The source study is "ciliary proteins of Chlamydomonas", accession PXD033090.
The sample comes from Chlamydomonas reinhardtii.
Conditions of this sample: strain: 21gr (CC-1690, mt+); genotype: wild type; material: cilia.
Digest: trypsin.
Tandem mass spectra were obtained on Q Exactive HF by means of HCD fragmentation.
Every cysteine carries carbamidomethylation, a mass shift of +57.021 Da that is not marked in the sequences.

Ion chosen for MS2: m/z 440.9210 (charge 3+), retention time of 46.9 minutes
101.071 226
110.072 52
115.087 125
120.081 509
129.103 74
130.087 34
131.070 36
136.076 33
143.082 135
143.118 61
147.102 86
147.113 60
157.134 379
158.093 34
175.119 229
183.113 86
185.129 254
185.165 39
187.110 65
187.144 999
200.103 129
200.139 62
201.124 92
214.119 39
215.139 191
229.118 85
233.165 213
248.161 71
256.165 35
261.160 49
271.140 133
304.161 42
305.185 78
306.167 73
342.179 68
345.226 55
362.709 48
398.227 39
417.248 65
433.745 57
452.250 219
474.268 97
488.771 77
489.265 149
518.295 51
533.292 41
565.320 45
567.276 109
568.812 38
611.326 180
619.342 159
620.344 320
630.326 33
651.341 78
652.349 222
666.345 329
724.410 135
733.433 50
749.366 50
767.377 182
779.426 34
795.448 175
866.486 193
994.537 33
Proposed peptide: LAAAQAALHEAVR
Est. probability: 0.90
PTMs: none; Molecular formula: C57H97N19O17; Calculated monoisotopic mass: 1319.7310 Da; Precursor error: +7.7 ppm; Matched intensity: 34%; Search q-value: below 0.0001; From protein: Uncharacterized protein (CHLRE_18g749797v5, A0A2K3CNK3); Position in protein: 262-274; Stretches of unproven order: L1-A2, A11-V12
Labelled peaks:
  101.071 imm(Q)
  110.072 imm(H)
  157.134 a2
  158.093 y1-NH3
  175.119 y1
  185.129 b2
  214.119 int. AAA
  256.165 b3
  271.140 int. AAQ
  306.167 y5++
  342.179 int. AAAQ
  345.226 y3
  362.709 y6++
  398.227 y7++
  433.745 y8++
  474.268 y4
  489.265 y9-NH3++
  533.292 y10++
  568.812 y11++
  611.326 y5
  724.410 y6
  795.448 y7
  866.486 y8
  994.537 y9